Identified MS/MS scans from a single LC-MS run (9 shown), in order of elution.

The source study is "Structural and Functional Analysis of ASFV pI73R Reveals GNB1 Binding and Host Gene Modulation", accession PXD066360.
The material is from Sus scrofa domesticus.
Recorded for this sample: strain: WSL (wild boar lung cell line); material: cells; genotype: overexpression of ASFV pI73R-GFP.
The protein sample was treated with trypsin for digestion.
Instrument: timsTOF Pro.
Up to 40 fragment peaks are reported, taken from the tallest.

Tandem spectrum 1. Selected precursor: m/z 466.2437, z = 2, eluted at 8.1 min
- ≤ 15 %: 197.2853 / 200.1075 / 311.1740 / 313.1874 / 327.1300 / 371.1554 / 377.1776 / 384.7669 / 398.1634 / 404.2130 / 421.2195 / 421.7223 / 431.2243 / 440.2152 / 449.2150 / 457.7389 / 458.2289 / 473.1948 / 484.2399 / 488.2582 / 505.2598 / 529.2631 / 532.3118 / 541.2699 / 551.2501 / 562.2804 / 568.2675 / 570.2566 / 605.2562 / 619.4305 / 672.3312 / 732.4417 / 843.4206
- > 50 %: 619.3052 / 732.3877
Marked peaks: [(313.19, "b3"), (404.21, "y4"), (421.72, "y9-H2O++"), (457.74, "precursor-NH3++"), (505.26, "y5"), (562.28, "y6"), (619.31, "y7"), (732.39, "y8"), (843.42, "y9-NH3")]
Assignment: AQLGGTEAGK
Probability correct: 0.99

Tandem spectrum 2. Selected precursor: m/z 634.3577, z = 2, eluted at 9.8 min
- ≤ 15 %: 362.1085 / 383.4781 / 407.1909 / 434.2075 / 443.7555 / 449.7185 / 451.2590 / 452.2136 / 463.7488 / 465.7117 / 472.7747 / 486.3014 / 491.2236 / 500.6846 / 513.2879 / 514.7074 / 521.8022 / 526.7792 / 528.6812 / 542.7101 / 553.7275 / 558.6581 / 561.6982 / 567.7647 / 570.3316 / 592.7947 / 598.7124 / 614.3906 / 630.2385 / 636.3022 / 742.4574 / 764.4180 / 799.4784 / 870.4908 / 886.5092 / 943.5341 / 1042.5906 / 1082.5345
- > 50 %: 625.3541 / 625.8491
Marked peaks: [(443.76, "y8++"), (452.21, "b5-NH3"), (463.75, "y9-NH3++"), (486.30, "y4"), (513.29, "y10-NH3++"), (521.80, "y10++"), (570.33, "y11++"), (614.39, "y5"), (625.35, "precursor-H2O++"), (625.85, "precursor-NH3++"), (636.30, "b7-H2O"), (742.46, "y6"), (764.42, "b8-H2O"), (799.48, "y7"), (886.51, "y8"), (943.53, "y9"), (1042.59, "y10")]
Assignment: QPVGSGQKPLTR
Probability correct: 0.99

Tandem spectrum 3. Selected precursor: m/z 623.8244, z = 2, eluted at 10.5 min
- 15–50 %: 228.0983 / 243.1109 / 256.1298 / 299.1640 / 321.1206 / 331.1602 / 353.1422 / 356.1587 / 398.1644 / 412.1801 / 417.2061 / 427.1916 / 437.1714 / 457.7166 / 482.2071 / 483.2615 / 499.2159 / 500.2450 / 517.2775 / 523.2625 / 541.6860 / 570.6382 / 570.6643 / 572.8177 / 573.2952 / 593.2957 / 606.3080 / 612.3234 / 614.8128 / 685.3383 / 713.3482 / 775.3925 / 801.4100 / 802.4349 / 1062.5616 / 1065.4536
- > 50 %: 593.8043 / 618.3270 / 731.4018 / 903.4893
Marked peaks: [(243.11, "b3"), (331.16, "int GTTA"), (427.19, "b5-H2O"), (499.22, "b6-NH3"), (500.25, "y5-NH3"), (517.28, "y5"), (614.81, "precursor-H2O++"), (618.33, "y6"), (713.35, "b8-NH3"), (731.40, "y7"), (801.41, "b9"), (802.43, "y8"), (903.49, "y9")]
Assignment: ANGTTALTAQNGK
Probability correct: 0.99

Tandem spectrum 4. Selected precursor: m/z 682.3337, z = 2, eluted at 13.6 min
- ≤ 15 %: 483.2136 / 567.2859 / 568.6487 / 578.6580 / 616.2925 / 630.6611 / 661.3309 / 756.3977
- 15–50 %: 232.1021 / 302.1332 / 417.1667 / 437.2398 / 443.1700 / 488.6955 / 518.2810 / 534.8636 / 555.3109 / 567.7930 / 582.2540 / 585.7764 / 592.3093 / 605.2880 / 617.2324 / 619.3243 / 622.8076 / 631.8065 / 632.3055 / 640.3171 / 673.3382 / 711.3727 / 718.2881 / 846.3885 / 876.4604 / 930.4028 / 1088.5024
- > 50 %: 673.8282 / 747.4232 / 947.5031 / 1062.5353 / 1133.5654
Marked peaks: [(302.13, "b3"), (417.17, "b4"), (518.28, "y4"), (567.29, "y10++"), (617.23, "b6"), (619.32, "y5"), (622.81, "y11-H2O++"), (631.81, "y11++"), (673.34, "precursor-H2O++"), (673.83, "precursor-NH3++"), (747.42, "y6"), (846.39, "b8"), (876.46, "y7"), (947.50, "y8"), (1062.54, "y9"), (1088.50, "b10"), (1133.57, "y10")]
Assignment: TEADAEKTLEEK
Probability correct: 0.99

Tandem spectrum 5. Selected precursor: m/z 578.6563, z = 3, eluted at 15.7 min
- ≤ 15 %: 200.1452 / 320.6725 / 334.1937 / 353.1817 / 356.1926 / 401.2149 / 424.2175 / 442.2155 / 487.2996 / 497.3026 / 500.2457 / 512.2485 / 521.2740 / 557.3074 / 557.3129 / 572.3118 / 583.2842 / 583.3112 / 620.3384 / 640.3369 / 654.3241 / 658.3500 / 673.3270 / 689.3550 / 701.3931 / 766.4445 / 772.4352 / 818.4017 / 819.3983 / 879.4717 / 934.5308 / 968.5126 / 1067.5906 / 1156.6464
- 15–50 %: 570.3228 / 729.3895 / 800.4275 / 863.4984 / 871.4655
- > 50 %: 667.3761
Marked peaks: [(320.67, "b8-H2O++"), (334.19, "y7++"), (353.18, "int PPAS"), (356.19, "b9-H2O++"), (424.22, "int PPASA"), (521.27, "int PPASAP"), (557.31, "b7"), (570.32, "y6"), (640.34, "b8-H2O"), (658.35, "b8"), (667.38, "y7"), (701.39, "a9"), (729.39, "b9"), (766.44, "y8"), (772.44, "a10"), (800.43, "b10"), (863.50, "y9"), (871.47, "b11"), (934.53, "y10"), (968.51, "b12"), (1067.59, "b13")]
Assignment: AKATAGGTAAAPVPPASAPK
Probability correct: 0.90

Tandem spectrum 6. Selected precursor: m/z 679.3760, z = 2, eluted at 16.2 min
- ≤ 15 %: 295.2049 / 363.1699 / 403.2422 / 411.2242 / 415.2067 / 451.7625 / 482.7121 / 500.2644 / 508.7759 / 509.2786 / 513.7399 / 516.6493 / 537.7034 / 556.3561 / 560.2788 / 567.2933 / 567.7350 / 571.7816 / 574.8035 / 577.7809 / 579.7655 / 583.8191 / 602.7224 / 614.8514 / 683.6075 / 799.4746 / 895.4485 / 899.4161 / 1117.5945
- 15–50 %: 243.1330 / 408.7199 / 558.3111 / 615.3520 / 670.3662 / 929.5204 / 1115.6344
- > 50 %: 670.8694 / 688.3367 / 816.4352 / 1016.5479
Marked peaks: [(243.13, "b2"), (408.72, "y6++"), (411.22, "b4-H2O"), (500.26, "y8-NH3++"), (508.78, "y8++"), (509.28, "y8++ 13C"), (558.31, "y9++"), (560.28, "y4"), (614.85, "y10++"), (615.35, "y10++ 13C"), (670.37, "precursor-H2O++"), (670.87, "precursor-NH3++"), (688.34, "y5"), (816.44, "y6"), (929.52, "y7"), (1016.55, "y8"), (1115.63, "y9")]
Assignment: ELVSLKQEQQR
Probability correct: 0.99

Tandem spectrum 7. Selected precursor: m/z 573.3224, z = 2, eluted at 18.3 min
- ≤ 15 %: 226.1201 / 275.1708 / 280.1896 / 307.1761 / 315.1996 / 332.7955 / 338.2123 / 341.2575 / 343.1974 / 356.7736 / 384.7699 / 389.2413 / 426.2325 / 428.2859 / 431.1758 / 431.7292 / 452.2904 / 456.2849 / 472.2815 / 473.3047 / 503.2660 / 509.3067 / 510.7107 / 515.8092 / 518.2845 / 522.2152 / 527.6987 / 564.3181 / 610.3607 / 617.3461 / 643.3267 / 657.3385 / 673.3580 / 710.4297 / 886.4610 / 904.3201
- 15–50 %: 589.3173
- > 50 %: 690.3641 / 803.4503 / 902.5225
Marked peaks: [(226.12, "b2-H2O"), (315.20, "a3"), (341.26, "int KVL"), (343.20, "b3"), (389.24, "y3"), (428.29, "a4"), (431.18, "int TAEE"), (456.28, "b4"), (515.81, "y9++"), (518.28, "y4"), (564.32, "precursor-H2O++"), (589.32, "y5"), (610.36, "b6-H2O"), (690.36, "y6"), (803.45, "y7"), (886.46, "b8"), (902.52, "y8")]
Assignment: DKVLTAEELK
Probability correct: 0.99

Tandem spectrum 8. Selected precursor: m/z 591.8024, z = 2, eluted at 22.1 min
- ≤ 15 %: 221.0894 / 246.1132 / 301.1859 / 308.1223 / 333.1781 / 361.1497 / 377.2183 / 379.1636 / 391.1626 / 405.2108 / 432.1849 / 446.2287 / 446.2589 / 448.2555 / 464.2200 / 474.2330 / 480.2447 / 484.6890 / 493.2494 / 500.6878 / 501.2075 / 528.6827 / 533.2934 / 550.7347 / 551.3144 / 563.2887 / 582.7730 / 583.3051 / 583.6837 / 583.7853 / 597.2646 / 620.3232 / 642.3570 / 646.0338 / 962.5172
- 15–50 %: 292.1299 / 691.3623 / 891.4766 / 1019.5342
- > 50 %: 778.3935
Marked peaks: [(221.09, "b2"), (292.13, "b3"), (333.18, "y3"), (377.22, "a4"), (405.21, "b4"), (446.26, "y4"), (474.23, "b5-H2O"), (533.29, "y5"), (563.29, "b6"), (620.32, "y6"), (691.36, "y7"), (778.39, "y8"), (891.48, "y9"), (962.52, "y10"), (1019.53, "y11")]
Assignment: YGAISASSLGEK
Probability correct: 0.99

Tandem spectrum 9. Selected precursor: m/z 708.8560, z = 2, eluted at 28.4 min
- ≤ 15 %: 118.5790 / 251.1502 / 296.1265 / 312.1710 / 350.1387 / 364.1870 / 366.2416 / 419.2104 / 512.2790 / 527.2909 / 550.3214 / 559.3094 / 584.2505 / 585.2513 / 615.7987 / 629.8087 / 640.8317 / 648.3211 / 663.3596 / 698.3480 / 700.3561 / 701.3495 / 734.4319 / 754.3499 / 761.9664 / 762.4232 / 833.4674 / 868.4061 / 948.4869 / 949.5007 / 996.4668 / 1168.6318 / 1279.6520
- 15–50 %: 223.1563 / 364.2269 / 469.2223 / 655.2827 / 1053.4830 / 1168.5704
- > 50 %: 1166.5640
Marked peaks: [(223.16, "a2"), (251.15, "b2"), (469.22, "y3"), (584.25, "y4"), (655.28, "y5"), (663.36, "b6"), (700.36, "precursor-NH3++"), (734.43, "a7"), (754.35, "y6"), (762.42, "b7"), (833.47, "b8"), (868.41, "y7"), (948.49, "b9"), (996.47, "y8"), (1053.48, "y9"), (1166.56, "y10"), (1279.65, "y11")]
Assignment: HILGQNVADYMR
Probability correct: 0.99